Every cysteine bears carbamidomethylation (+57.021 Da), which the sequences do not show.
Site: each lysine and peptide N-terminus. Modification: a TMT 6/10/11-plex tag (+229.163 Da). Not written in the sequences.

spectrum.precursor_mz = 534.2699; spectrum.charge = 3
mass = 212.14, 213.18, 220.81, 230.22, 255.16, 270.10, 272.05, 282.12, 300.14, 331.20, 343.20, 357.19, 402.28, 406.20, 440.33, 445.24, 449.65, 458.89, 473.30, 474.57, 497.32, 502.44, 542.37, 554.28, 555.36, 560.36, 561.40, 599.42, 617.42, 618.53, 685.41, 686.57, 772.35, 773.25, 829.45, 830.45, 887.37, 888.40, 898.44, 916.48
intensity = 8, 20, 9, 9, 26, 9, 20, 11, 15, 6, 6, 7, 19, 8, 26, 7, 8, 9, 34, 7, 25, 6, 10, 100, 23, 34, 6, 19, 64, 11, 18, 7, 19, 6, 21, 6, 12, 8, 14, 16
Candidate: TAASGPDSMGGPAPR
Certainty: 0.99
Alternatives: none close
Mods: only the fixed ones; Explained intensity: 85%; Bonds covered: 12 of 14; Protein's organism: Mus musculus; Measured neutral mass: 1599.788 Da
What each peak is:
220.81 y(4)++
255.16 y(2)-NH3
272.05 y(2)
331.20 b(1)
402.28 b(2)
406.20 b(7)-H2O++
440.33 y(4)
445.24 a(3)
458.89 b(8)++
473.30 b(3)
497.32 y(5)
542.37 b(4)-H2O
554.28 y(6)
555.36 y(6) M+1
560.36 b(4)
561.40 b(4) M+1
599.42 b(5)-H2O
617.42 b(5)
618.53 b(5) M+1
685.41 y(7)
686.57 y(7) M+1
772.35 y(8)
773.25 y(8) M+1
829.45 b(7)
830.45 b(7) M+1
887.37 y(9)
888.40 y(9) M+1
898.44 b(8)-H2O
916.48 b(8)

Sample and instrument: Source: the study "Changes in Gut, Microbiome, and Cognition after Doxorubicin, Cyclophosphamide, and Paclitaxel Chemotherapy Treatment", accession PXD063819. Species of origin: Mus musculus. Digested with trypsin. Spectra from Orbitrap Eclipse. Fragment m/z values are accurate only to about 0.5.